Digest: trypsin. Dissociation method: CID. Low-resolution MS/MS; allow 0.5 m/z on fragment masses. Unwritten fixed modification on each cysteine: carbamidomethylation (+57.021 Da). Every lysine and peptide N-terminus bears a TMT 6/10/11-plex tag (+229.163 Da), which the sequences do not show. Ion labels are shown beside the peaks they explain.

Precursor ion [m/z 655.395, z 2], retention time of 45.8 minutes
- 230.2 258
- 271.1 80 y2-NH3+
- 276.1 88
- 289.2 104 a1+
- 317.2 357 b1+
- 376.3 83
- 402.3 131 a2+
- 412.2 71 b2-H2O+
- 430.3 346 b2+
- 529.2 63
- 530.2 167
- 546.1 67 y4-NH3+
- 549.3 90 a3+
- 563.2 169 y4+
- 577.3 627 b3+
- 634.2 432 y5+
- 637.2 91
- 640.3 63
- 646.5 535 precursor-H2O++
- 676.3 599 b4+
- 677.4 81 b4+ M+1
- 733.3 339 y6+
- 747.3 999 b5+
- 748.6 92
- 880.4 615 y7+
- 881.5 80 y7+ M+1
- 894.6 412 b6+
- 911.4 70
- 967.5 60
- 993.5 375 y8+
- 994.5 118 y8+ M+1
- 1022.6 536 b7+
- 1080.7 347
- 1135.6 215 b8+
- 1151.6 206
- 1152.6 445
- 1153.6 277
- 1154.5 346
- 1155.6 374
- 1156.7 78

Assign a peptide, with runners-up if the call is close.
SLFVAFQLR
Chance of being right: 0.99

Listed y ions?
y4, y5, y6, y7 and y8.

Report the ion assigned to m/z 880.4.
m/z: 880.4 | Ion: y7+ | Description: the last 7 residues (FVAFQLR), charge 1+